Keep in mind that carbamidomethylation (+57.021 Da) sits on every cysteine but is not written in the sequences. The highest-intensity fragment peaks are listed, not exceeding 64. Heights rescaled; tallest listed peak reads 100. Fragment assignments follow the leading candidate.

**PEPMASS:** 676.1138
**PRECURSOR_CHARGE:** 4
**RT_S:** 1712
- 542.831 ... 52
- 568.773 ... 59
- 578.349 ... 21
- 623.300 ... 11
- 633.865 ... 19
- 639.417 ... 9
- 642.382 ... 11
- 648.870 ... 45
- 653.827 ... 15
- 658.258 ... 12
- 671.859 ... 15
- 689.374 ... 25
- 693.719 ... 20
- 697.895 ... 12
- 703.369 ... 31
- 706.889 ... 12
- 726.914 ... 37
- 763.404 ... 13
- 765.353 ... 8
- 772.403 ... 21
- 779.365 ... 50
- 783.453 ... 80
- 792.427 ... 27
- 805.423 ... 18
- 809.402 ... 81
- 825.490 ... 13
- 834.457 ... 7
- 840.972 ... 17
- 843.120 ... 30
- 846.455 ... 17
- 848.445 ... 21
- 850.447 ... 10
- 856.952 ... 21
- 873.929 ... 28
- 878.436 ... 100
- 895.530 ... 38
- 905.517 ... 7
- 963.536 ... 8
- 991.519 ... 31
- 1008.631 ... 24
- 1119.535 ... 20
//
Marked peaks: [(542.83, "y9++"), (648.87, "y11++ +PD"), (726.91, "y13++ +GV"), (783.45, "y14++ +I"), (840.97, "y15++ +D"), (693.72, "y18+++ +REI"), (623.30, "b5+"), (568.77, "b9++"), (653.83, "b11++ +IG"), (703.37, "b12++ +V"), (809.40, "b14++ +PD"), (873.93, "b15++ +E"), (772.40, "b20+++"), (805.42, "b21+++ +V"), (843.12, "b22+++ +L"), (825.49, "y7-NH3+"), (1119.54, "b9-NH3+"), (671.86, "p-NH3++++")]
Match: FGRFDREIDIGVPDEIGRLEVLR [99%]
Modifications: none | Intensity explained: 54% | Backbone bonds with an ion: 11 of 22

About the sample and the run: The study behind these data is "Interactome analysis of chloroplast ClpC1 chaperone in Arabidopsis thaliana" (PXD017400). The sample originates from Arabidopsis thaliana. Sample details: material: rosette leaf, StrepTactin affinity eluate. Proteolysis: trypsin. The experiment used Q Exactive as its mass spectrometer.